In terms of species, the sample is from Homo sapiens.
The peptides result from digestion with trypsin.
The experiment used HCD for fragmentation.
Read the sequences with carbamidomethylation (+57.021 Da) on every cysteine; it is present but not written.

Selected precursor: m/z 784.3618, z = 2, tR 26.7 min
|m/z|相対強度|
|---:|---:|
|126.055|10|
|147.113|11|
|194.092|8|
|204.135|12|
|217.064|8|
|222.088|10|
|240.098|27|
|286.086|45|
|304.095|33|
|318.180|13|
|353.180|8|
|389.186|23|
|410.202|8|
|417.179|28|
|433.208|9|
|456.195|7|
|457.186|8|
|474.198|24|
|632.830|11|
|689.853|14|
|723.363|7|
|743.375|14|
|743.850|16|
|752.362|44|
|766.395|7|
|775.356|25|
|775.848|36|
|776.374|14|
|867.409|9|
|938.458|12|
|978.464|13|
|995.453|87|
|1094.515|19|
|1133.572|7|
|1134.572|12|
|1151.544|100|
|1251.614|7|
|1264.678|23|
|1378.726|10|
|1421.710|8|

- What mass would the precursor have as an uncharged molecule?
  The neutral mass is 1566.709 Da, from (m/z − 1.00728) × 2.

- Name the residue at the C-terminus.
  Residue: lysine (K).

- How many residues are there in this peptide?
  Length: 14 residues.

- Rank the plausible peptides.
  [Acetyl]-M[Oxidation]NLGVGAYRDDNGK
Estimated confidence: 0.99

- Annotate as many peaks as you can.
  147.113 → y1
204.135 → y2
318.180 → y3
433.208 → y4
867.409 → y7
995.453 → y9
1094.515 → y10
1151.544 → y11
304.095 → b2
417.179 → b3
474.198 → b4
240.098 → b2-CH4SO
286.086 → b2-H2O
353.180 → b3-CH4SO
410.202 → b4-CH4SO
456.195 → b4-H2O
389.186 → a3
752.362 → prec-CH4SO 2+
775.356 → prec-H2O 2+
775.848 → prec-NH3 2+

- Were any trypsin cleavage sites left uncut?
  1 left uncut: after R9.